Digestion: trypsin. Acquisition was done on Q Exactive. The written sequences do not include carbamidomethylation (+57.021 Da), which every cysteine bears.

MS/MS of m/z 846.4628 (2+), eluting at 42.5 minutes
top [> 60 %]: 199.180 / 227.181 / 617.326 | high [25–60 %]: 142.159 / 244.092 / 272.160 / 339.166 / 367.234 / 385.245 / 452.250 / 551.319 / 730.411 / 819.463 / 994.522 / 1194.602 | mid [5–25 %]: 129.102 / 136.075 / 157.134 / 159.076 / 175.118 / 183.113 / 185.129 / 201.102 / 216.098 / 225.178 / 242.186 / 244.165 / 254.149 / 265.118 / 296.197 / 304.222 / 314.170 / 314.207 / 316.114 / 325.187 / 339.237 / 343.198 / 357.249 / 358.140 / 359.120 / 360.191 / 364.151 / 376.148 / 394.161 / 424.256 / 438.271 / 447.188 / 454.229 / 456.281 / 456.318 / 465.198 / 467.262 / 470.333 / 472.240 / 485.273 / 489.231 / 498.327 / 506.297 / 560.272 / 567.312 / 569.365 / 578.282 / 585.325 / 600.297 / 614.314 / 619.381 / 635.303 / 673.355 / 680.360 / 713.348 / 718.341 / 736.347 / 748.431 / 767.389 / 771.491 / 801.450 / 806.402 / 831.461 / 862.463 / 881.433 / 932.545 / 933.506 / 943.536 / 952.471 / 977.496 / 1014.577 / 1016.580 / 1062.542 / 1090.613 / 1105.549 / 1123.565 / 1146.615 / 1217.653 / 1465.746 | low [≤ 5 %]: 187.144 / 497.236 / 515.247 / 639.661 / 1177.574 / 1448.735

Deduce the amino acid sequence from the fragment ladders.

The neutral mass of the precursor (m/z 846.4628, 2+) is 1690.911 Da.

From a start of water plus a proton (19.018), the y ions read from the C-terminal end:
y(n) 376.148: +357.130 = a gap (residues unknown)
y(n) 489.231: +113.083 = L/I
y(n) 617.326: +128.095 = K
y(n) 730.411: +113.085 = L/I
y(n) 831.461: +101.050 = T
y(n) 994.522: +163.061 = Y
y(n) 1123.565: +129.043 = E
y(n) 1194.602: +71.037 = A
y(n) 1465.746: +271.144 = a gap that could be D + R
The last y ion falls 226.17 short of MH+, which corresponds to maybe L/I + L/I

b ladder, read from the N-terminal end, beginning with a proton (1.007):
b(n) 314.207: +313.200 = a gap (residues unknown)
b(n) 385.245: +71.038 = A
b(n) 498.327: +113.082 = L/I
b(n) 569.365: +71.038 = A

Between the cleavages of b 314.207 and y 1465.746, by the precursor mass: 87.03 = S

These singly charged ions give only part of the sequence: [226.17]SALAEYTLKL[357.130]. Each L may be isoleucine.

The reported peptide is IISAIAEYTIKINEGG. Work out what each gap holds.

Gap 226.17 -> II (226.168)
Gap 357.130 -> NEGG (357.128)
Peptide mass: 1690.914 Da (calculated).

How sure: confident
Peaks accounted for: {"136.075": "imm. Y", "199.180": "a2", "244.092": "y3-H2O", "254.149": "int ISA-H2O", "272.160": "int ISA", "296.197": "b3-H2O", "314.170": "int IAE", "314.207": "b3", "343.198": "int SAIA", "357.249": "a4", "358.140": "y4-H2O", "359.120": "y4-NH3", "364.151": "int AEY", "367.234": "b4-H2O", "376.148": "y4", "385.245": "b4", "394.161": "int EYT", "456.318": "int TIKI", "465.198": "int AEYT", "470.333": "a5", "485.273": "int KINE", "489.231": "y5", "498.327": "b5", "506.297": "int YTIK", "569.365": "b6", "600.297": "y6-NH3", "617.326": "y6", "730.411": "y7", "831.461": "y8", "977.496": "y9-NH3", "994.522": "y9", "1105.549": "y10-H2O", "1123.565": "y10", "1177.574": "y11-NH3", "1194.602": "y11", "1448.735": "y14-NH3", "1465.746": "y14"}